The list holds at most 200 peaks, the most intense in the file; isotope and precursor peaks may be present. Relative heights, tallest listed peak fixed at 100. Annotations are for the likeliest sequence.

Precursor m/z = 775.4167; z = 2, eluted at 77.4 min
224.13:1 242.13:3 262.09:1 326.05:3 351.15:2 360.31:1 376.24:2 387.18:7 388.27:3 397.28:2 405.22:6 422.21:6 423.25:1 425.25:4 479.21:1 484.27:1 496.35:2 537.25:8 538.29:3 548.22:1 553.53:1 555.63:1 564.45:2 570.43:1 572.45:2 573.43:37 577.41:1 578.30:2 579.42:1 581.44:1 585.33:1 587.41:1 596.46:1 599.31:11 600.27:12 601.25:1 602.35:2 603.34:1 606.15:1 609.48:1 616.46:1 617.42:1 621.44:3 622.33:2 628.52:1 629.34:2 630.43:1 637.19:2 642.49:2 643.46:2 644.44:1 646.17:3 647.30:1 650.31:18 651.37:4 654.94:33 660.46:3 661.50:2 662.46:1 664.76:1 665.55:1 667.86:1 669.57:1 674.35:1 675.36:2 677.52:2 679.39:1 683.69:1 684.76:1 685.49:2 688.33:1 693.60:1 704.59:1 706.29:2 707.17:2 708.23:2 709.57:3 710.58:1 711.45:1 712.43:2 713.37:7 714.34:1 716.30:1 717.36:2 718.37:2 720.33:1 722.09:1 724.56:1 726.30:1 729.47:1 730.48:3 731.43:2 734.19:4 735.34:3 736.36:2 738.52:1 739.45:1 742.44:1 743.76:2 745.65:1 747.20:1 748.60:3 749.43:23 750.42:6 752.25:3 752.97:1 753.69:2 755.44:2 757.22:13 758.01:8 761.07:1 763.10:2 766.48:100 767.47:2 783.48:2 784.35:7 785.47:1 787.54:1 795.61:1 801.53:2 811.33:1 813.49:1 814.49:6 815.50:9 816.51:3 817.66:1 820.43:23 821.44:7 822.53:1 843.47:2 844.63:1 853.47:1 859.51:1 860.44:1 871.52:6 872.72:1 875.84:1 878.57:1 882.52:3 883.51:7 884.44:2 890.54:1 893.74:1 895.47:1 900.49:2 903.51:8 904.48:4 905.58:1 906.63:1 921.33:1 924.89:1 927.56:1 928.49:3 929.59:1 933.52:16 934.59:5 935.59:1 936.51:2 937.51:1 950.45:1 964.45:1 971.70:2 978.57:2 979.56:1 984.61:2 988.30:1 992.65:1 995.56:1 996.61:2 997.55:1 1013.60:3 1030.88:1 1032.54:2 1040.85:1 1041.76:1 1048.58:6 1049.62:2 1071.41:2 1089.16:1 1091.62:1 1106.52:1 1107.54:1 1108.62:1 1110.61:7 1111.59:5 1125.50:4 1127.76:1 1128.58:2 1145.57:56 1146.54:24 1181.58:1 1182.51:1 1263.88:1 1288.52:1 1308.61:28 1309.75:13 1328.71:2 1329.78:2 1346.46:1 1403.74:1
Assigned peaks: y3 +FGK 351.15; y4 +A 422.21; y5 +D 537.25; y6 +L 650.31; y7 +V 749.43; y8 +A 820.43; y9 +L 933.52; y10 +D 1048.58; y11 +P 1145.57; y11^2 573.43; y12 +Y 1308.61; y12^2 654.94; b2 +QI 242.13; b6 730.48; b9 +AVL 1013.60; b3-H2O 387.18; b5-H2O 599.31; b5-NH3 600.27; b6-H2O 712.43; b6-NH3 713.37; b7-NH3 784.35; b8-H2O 882.52; b8-NH3 883.51; b10-H2O 1110.61; b12-H2O 1328.71; precursor-H2O^2 766.48; y4 13C 423.25; y5 13C 538.29; b5-NH3 13C 601.25; y6 13C 651.37; b6-NH3 13C 714.34; y7 13C 750.42; b7-NH3 13C 785.47; y8 13C 821.44; b8-NH3 13C 884.44; y9 13C 934.59; y10 13C 1049.62; y11 13C 1146.54; y12 13C 1309.75; b12-H2O 13C 1329.78
Proposed sequence: QIYPDLAVLDAFGK
Conf.: very high
Modified residues: none | Formula: C73H112N16O21 | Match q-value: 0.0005 | Residues the ladder does not order: Q1-I2, F12-K14

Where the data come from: The protein sample was treated with trypsin for digestion. The fragmentation method was CID, and the measurements were made on LTQ Orbitrap Velos. Expect fragment mass errors of up to 0.5 m/z.